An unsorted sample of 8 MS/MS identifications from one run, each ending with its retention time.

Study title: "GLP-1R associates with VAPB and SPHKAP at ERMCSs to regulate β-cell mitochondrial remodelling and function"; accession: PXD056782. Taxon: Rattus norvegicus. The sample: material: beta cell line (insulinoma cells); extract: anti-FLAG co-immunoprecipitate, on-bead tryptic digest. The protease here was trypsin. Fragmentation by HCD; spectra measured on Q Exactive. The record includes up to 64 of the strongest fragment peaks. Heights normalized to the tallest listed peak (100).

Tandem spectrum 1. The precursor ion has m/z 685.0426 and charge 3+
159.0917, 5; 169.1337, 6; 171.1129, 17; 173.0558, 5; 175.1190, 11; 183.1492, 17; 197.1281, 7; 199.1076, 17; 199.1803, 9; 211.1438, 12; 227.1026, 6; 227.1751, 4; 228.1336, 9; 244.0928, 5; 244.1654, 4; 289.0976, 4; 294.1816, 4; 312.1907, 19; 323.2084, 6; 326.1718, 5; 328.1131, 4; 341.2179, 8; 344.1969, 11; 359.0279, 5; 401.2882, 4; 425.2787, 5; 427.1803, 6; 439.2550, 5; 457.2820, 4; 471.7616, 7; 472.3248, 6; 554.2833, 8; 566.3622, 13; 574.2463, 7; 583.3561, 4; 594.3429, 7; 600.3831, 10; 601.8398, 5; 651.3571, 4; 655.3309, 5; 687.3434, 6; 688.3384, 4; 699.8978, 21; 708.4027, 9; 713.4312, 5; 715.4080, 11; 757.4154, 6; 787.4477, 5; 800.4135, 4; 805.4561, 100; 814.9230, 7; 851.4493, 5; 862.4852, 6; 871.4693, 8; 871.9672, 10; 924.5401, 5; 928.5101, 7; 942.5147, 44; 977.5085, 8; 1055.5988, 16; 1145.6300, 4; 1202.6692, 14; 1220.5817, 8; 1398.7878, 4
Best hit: TPLLDDPVFIHPSSVLFR
How sure: very strong
Next best: -
Peak labels: int. PV-CO (169.1337) | a2 (171.1129) | y1 (175.1190) | int. PL-CO (183.1492) | int. PV (197.1281) | b2 (199.1076) | int. LL-CO (199.1803) | int. PL (211.1438) | int. LL (227.1751) | b3-H2O (294.1816) | b3 (312.1907) | int. DDP (328.1131) | int. PVF (344.1969) | b4 (425.2787) | int. DDPV (427.1803) | int. PLLD (439.2550) | int. PVFI (457.2820) | y8(2+) (471.7616) | int. PLLDD (554.2833) | int. PVFIH (594.3429) | y10(2+) (601.8398) | y17(3+) (651.3571) | b6 (655.3309) | y12(2+) (699.8978) | y6 (708.4027) | y13(2+) (757.4154) | y7-H2O (787.4477) | y7 (805.4561) | y14(2+) (814.9230) | b8 (851.4493) | y15(2+) (871.4693) | y15(2+) 13C (871.9672) | y8 (942.5147) | y9 (1055.5988) | y10 (1202.6692) | y12 (1398.7878)
Retention time: 96.4 min

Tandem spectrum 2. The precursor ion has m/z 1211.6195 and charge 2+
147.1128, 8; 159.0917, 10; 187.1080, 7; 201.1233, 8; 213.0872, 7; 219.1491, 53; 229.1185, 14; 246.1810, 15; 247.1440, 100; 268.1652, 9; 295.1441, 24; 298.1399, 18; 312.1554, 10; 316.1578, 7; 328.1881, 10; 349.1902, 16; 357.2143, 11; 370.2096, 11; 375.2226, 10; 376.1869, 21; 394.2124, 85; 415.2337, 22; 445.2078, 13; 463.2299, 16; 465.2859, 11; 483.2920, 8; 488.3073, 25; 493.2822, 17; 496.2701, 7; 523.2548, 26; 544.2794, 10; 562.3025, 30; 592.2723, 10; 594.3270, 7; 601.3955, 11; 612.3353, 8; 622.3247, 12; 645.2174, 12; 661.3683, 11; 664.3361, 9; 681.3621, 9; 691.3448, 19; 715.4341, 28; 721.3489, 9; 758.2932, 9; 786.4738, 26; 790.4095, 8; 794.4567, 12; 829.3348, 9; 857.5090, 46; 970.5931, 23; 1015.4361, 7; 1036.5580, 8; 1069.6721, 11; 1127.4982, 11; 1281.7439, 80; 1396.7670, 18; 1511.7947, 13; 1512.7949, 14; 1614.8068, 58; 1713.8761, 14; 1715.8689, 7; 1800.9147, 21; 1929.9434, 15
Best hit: VFFVESVCDDPDVIAANILEVK
How sure: very strong
Next best: -
Peak labels: y1 (147.1128) | int. SV (187.1080) | int. VE-CO (201.1233) | int. DP (213.0872) | a2 (219.1491) | int. VE (229.1185) | y2 (246.1810) | b2 (247.1440) | int. FF (295.1441) | int. PDV (312.1554) | int. DVI (328.1881) | y3-H2O (357.2143) | int. IAAN (370.2096) | y3 (375.2226) | int. FVE (376.1869) | b3 (394.2124) | a4 (465.2859) | y4 (488.3073) | b4 (493.2822) | int. FFVE (523.2548) | a5 (594.3270) | y5 (601.3955) | b5 (622.3247) | b6-H2O (691.3448) | y6 (715.4341) | y7 (786.4738) | b7-H2O (790.4095) | y8 (857.5090) | y9 (970.5931) | y10 (1069.6721) | y12 (1281.7439) | y13 (1396.7670) | y14 (1511.7947) | y14 13C (1512.7949) | y15 (1614.8068) | y16 (1713.8761) | y17 (1800.9147) | y18 (1929.9434)
Retention time: 110.2 min

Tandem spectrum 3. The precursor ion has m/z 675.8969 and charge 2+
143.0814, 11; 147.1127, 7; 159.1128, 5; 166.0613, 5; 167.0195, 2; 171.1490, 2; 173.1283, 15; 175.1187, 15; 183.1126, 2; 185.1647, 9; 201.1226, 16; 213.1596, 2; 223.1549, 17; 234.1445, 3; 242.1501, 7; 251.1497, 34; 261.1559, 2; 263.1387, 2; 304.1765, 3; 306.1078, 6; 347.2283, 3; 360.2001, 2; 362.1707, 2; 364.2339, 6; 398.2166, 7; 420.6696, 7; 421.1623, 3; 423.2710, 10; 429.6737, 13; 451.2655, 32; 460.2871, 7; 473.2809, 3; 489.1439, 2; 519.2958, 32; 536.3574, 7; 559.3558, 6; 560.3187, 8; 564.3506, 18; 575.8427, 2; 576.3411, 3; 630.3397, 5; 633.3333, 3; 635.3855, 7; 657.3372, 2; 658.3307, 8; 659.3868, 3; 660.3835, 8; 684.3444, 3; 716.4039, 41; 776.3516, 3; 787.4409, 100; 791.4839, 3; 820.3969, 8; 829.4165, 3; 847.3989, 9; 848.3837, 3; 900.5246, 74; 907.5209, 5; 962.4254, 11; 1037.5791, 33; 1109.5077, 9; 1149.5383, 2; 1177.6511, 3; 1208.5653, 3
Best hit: SLIHLAGVSLGQR
How sure: very strong
Next best: -
Peak labels: a2 (173.1283) | y1 (175.1187) | b2-H2O (183.1126) | b2 (201.1226) | int. IH-CO (223.1549) | int. LAG (242.1501) | int. IH (251.1497) | y3 (360.2001) | int. LIH (364.2339) | a4 (423.2710) | b4 (451.2655) | y4 (473.2809) | y10(2+) (519.2958) | a5 (536.3574) | y5 (560.3187) | b5 (564.3506) | y11(2+) (575.8427) | b6 (635.3855) | y6 (659.3868) | y7 (716.4039) | y8 (787.4409) | b8 (791.4839) | y9 (900.5246) | y10 (1037.5791)
Retention time: 71.2 min

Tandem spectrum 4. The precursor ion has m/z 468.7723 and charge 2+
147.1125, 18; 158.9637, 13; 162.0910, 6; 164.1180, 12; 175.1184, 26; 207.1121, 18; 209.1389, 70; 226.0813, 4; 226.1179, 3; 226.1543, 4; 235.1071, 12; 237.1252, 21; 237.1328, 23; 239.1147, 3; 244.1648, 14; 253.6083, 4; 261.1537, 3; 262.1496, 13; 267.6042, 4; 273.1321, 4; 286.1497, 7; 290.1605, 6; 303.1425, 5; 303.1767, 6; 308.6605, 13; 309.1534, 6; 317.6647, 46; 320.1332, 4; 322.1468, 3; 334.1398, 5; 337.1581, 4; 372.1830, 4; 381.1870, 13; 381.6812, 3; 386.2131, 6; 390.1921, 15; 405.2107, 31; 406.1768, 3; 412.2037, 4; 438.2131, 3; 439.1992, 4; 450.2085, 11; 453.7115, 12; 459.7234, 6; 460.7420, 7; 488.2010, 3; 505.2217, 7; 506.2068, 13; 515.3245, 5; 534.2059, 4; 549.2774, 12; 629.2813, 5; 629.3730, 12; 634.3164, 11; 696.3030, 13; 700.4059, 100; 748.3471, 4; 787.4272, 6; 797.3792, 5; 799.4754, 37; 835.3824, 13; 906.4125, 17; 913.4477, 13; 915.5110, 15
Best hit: HVANIVQR
How sure: very strong
Next best: -
Peak labels: y1 (175.1184) | a2 (209.1389) | b2 (237.1328) | y2-NH3 (286.1497) | b3-H2O (290.1605) | y2 (303.1767) | y4 (515.3245) | y5 (629.3730) | y6 (700.4059) | y7 (799.4754)
Retention time: 36.5 min

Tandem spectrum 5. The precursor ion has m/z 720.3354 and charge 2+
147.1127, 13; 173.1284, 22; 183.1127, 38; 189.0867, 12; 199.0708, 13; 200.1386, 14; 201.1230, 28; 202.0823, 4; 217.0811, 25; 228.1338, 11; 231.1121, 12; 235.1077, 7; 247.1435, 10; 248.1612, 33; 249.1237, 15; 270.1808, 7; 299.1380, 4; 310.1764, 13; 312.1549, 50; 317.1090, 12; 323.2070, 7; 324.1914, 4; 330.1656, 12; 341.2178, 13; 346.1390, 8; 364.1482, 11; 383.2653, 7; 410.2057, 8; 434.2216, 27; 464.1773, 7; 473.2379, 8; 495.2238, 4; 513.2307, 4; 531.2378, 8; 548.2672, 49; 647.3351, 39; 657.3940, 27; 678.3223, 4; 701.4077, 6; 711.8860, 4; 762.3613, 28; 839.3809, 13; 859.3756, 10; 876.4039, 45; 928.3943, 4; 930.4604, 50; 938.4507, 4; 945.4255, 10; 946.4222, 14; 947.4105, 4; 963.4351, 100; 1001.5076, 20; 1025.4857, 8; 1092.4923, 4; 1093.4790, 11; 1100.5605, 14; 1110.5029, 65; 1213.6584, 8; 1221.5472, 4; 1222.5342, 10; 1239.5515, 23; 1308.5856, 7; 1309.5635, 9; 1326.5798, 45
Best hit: ISEFSNDVNGETK
How sure: very strong
Next best: -
Peak labels: y1 (147.1127) | a2 (173.1284) | b2-H2O (183.1127) | int. SE-CO (189.0867) | int. SE-H2O (199.0708) | b2 (201.1230) | int. SN (202.0823) | int. SE (217.0811) | int. FS (235.1077) | y2 (248.1612) | b3-H2O (312.1549) | int. SND (317.1090) | b3 (330.1656) | int. SEF-H2O (346.1390) | int. SEF (364.1482) | y4 (434.2216) | int. FSND (464.1773) | y5-NH3 (531.2378) | y5 (548.2672) | y6 (647.3351) | y7 (762.3613) | y8-NH3 (859.3756) | y8 (876.4039) | y9-H2O (945.4255) | y9 (963.4351) | y10-H2O (1092.4923) | y10-NH3 (1093.4790) | y10 (1110.5029) | y11-H2O (1221.5472) | y11 (1239.5515) | y12-NH3 (1309.5635) | y12 (1326.5798)
Retention time: 51.3 min

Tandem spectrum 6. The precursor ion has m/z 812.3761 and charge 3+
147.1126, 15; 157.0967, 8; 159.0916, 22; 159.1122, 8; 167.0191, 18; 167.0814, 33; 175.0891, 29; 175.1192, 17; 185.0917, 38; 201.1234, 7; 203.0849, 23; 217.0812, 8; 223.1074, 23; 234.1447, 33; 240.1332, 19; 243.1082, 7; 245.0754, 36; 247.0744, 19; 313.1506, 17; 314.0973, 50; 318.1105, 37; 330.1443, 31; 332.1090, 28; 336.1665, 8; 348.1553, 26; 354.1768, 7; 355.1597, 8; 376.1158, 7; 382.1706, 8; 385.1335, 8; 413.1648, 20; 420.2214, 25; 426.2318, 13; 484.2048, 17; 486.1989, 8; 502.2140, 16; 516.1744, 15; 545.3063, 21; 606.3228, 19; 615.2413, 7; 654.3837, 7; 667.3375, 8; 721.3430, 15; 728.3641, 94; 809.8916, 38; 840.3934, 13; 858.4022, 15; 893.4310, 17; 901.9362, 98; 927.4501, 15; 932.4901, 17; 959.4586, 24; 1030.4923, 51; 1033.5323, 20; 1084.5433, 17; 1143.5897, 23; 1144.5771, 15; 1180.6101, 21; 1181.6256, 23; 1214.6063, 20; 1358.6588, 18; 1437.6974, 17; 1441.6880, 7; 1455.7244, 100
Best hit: AMDESVPSYPGSAIATHDSVWSK
How sure: very strong
Next best: -
Peak labels: y1 (147.1126) | int. PS-CO (157.0967) | immonium W (159.0916) | int. PS-H2O (167.0814) | a2 (175.0891) | int. PS (185.0917) | b2 (203.0849) | int. ES (217.0812) | y2 (234.1447) | int. DE (245.0754) | int. MD (247.0744) | int. PGSA (313.1506) | int. DES-H2O (314.0973) | b3 (318.1105) | int. PSY-H2O (330.1443) | int. DES (332.1090) | int. PSY (348.1553) | int. MDE (376.1158) | y3 (420.2214) | int. PGSAI (426.2318) | b5-H2O (516.1744) | y5 (606.3228) | b6-H2O (615.2413) | y6 (721.3430) | y14(2+) (728.3641) | y15(2+) (809.8916) | y7-H2O (840.3934) | y7 (858.4022) | y17-NH3(2+) (893.4310) | y17(2+) (901.9362) | y8 (959.4586) | y9 (1030.4923) | y10 (1143.5897) | y11 (1214.6063) | y13 (1358.6588) | y14-H2O (1437.6974) | y14 (1455.7244)
Retention time: 76.8 min

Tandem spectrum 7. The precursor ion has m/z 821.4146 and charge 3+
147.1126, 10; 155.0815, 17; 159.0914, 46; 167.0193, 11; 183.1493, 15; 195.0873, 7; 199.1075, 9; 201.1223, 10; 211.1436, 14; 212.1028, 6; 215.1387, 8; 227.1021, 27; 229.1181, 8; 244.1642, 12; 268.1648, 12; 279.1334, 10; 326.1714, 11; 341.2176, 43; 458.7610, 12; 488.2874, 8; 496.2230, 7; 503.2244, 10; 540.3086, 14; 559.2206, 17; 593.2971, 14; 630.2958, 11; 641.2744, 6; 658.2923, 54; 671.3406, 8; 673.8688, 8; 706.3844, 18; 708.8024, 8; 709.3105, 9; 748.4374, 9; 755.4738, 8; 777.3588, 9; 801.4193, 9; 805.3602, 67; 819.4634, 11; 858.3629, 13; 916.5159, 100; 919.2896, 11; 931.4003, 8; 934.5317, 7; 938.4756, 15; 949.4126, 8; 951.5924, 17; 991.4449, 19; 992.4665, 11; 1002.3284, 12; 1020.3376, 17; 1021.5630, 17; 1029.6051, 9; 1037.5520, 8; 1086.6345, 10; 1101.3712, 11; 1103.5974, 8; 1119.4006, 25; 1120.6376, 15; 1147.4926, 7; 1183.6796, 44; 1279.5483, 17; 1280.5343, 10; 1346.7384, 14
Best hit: HGSYNVFWSSNPGLPLLTDMVK
How sure: very strong
Next best: -
Peak labels: y1 (147.1126) | int. PG (155.0815) | immonium W (159.0914) | int. LP-CO (183.1493) | b2 (195.0873) | int. LP (211.1436) | int. NP (212.1028) | int. LT (215.1387) | int. PGL (268.1648) | y8(2+) (458.7610) | b8(2+) (496.2230) | b5 (559.2206) | y5 (593.2971) | a6 (630.2958) | b6-NH3 (641.2744) | b6 (658.2923) | int. PLLTDM (671.3406) | y6 (706.3844) | b13-NH3(2+) (708.8024) | b13-NH3(2+) 13C (709.3105) | b7 (805.3602) | y7 (819.4634) | y8 (916.5159) | b8 (991.4449) | y9 (1029.6051) | y10 (1086.6345) | b10-H2O (1147.4926) | y11 (1183.6796) | b11 (1279.5483)
Retention time: 99.9 min

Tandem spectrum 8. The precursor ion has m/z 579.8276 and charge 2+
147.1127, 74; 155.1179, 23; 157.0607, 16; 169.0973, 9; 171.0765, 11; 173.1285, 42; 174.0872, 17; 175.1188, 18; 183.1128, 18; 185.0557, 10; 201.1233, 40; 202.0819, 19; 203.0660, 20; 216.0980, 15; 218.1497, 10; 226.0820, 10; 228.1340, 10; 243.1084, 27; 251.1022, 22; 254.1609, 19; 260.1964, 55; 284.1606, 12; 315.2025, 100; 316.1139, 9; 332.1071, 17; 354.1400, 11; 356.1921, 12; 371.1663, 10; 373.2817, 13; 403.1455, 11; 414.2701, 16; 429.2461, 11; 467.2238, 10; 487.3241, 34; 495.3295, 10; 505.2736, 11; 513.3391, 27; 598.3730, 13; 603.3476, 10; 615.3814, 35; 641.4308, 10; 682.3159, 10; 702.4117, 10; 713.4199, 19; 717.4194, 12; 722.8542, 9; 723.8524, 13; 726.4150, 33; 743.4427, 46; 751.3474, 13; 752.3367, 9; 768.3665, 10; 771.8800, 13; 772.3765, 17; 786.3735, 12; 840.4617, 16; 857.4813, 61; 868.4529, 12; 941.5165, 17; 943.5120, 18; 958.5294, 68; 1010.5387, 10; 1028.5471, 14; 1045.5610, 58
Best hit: LSTNQQNILK
How sure: very strong
Next best: -
Peak labels: y1 (147.1127) | a2 (173.1285) | b2-H2O (183.1128) | b2 (201.1233) | int. TN (216.0980) | int. NI (228.1340) | int. NQ (243.1084) | y2 (260.1964) | b3-H2O (284.1606) | int. QNI (356.1921) | int. NQQ (371.1663) | y3 (373.2817) | y7(2+) (429.2461) | y4 (487.3241) | y5 (615.3814) | y6-NH3 (726.4150) | y6 (743.4427) | b7-H2O (768.3665) | b7 (786.3735) | y7-NH3 (840.4617) | y7 (857.4813) | y8 (958.5294) | y9 (1045.5610)
Retention time: 50.6 min